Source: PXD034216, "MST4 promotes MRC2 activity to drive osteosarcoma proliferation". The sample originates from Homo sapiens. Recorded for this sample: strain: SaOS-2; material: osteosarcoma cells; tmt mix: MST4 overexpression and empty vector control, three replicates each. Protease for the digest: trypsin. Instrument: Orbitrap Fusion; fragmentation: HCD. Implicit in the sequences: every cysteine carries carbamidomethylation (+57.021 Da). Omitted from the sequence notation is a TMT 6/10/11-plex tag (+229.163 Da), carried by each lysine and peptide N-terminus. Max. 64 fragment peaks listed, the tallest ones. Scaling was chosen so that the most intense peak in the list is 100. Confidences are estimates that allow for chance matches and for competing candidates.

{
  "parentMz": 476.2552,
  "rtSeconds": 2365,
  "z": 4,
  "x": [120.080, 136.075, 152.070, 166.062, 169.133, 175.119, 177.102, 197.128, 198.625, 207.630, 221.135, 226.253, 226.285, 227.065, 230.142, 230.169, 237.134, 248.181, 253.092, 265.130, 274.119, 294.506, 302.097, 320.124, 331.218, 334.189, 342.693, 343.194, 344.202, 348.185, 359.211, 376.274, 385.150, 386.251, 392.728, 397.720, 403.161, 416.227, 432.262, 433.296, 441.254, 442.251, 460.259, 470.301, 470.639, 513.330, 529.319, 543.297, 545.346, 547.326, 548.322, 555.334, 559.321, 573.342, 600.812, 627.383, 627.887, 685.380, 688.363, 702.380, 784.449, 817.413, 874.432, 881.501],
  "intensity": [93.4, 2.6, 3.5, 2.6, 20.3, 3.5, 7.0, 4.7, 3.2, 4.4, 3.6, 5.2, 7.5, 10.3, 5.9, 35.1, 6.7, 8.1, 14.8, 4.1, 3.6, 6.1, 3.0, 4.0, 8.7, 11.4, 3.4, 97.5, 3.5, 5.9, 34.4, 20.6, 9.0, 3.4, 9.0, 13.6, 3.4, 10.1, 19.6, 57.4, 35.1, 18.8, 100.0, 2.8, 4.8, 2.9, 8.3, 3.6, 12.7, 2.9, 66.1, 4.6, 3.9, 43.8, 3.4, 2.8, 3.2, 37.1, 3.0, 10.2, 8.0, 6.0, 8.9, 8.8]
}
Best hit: ETLEDGFPVHDGK
Confidence in the match: very high, 99%
Calculated mass: 1900.9936 Da | Matched intensity: 83% | Bond coverage: 12 of 12
Peak annotations:
* 120.08 = F immonium
* 169.13 = int PV-28
* 197.13 = int PV
* 230.17 = intact tag
* 237.13 = int VH
* 253.09 = int HD
* 294.51 = y6^3+
* 302.10 = int EDG
* 320.12 = int DGF
* 331.22 = a1
* 334.19 = y4-18^2+
* 343.19 = y4^2+
* 359.21 = b1
* 376.27 = y1
* 392.73 = y5^2+
* 432.26 = a2
* 433.30 = y2
* 441.25 = y6^2+
* 442.25 = b2-18
* 460.26 = b2
* 543.30 = y8^2+
* 545.35 = a3
* 548.32 = y3
* 555.33 = b3-18
* 573.34 = b3
* 600.81 = y9^2+
* 685.38 = y4
* 702.38 = b4
* 784.45 = y5
* 817.41 = b5
* 874.43 = b6
* 881.50 = y6